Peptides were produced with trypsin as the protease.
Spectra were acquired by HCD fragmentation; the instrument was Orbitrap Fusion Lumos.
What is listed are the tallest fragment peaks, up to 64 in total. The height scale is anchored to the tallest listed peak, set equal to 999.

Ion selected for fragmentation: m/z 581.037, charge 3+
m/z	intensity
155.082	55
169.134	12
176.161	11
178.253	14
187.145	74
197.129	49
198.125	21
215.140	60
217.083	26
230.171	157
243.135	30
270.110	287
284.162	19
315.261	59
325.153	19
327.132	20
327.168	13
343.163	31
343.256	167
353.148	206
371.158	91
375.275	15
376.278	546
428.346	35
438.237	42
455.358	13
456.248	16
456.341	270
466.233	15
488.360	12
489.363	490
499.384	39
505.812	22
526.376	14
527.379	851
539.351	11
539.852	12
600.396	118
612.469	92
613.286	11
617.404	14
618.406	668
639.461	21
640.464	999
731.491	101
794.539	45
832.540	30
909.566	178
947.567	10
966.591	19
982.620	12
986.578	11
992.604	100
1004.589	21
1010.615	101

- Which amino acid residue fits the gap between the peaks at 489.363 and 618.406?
  The separation is 129.043, consistent with glutamate (E) at residue mass 129.043.

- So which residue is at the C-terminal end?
  Lysine (K)

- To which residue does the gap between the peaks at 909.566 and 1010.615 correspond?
  Between the peaks lies a gap of 101.049, matching threonine (T), for which the residue mass is 101.048.

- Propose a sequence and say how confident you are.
  (tmt)-LIALPGDTIEIK(tmt)
Probability correct: 0.99

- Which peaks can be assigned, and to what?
  y1 +K(tmt): 376.28
y2 +I: 489.36
y3 +E: 618.41
y4 +I: 731.49
y5 +T: 832.54
y6 +D: 947.57
y7 +G: 1004.59
b1 +(tmt)-L: 343.26
b2 +I: 456.34
b3 +A: 527.38
b4 +L: 640.46
b6 +PG: 794.54
b7 +D: 909.57
b8 +T: 1010.62
y3-H2O: 600.40
y7-H2O: 986.58
b8-H2O: 992.60
a1: 315.26
a2: 428.35
a3: 499.38
a4: 612.47
a8: 982.62
internal-PG: 155.08
internal-TI-CO: 187.15
internal-TI-H2O: 197.13
internal-TI: 215.14
internal-DT: 217.08
internal-IE: 243.14
internal-PGD: 270.11
internal-PGDT: 371.16
internal-PGDTIE: 613.29
intact tag: 230.17

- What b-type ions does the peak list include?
  b1, b2, b3, b4, b6, b7 and b8.

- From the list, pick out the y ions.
  y1, y2, y3, y4, y5, y6 and y7.

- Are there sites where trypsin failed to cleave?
  There are none.